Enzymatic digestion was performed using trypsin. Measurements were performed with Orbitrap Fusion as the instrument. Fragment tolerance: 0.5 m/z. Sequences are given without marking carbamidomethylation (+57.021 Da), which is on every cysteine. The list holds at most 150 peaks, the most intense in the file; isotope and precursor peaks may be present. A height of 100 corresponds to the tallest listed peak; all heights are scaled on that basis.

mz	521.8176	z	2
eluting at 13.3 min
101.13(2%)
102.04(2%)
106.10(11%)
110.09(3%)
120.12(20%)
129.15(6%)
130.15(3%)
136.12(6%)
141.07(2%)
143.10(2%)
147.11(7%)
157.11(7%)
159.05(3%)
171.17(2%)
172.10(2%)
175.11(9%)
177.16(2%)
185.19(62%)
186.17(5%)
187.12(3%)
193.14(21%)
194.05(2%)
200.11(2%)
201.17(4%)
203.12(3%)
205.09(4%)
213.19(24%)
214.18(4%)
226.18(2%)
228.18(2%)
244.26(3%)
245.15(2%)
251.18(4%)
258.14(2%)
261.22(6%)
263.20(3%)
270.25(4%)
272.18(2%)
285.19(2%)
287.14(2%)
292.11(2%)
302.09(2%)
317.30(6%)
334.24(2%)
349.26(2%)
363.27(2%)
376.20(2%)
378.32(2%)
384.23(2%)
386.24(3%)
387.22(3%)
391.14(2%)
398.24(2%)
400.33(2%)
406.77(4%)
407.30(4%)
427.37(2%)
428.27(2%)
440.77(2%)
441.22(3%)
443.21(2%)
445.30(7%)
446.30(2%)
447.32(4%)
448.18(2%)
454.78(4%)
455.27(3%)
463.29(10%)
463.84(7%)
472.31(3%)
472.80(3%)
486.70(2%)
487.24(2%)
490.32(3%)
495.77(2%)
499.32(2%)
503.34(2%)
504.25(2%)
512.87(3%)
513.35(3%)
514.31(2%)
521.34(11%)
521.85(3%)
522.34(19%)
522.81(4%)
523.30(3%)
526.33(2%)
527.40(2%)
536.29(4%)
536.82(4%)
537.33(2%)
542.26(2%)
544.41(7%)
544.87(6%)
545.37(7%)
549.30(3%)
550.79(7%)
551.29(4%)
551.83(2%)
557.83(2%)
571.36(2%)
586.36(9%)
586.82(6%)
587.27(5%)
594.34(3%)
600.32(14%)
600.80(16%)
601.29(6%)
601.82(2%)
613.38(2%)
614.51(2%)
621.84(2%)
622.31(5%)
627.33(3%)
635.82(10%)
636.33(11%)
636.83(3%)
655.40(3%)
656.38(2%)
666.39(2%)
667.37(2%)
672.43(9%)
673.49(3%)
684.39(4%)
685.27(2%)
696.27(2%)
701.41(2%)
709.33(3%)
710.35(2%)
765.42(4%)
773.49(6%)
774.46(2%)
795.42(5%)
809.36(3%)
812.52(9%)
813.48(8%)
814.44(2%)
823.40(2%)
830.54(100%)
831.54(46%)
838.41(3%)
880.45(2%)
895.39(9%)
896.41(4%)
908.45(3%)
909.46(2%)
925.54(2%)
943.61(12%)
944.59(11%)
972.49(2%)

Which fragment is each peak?
y1 +K = 147.11, y3 +GI = 317.30, y4 +Q = 445.30, y5 +V = 544.41, y6 +Q = 672.43, y7 +T = 773.49, y8 +G = 830.54, y9 +L = 943.61, b2 +VL = 213.19, b3 +G = 270.25, b5 +TQ = 499.32, y1-18 = 129.15, y6-17 = 655.40, y8-18 = 812.52, y9-18 = 925.54, y9-18(2+) = 463.29, b8-18 = 765.42, a2 = 185.19, y4 13C = 446.30, y6 13C = 673.49, y7 13C = 774.46, y8 13C = 831.54

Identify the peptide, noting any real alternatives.
1) VLGTQVQGIK: very strong, 99%

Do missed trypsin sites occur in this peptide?
Missed cleavages: none.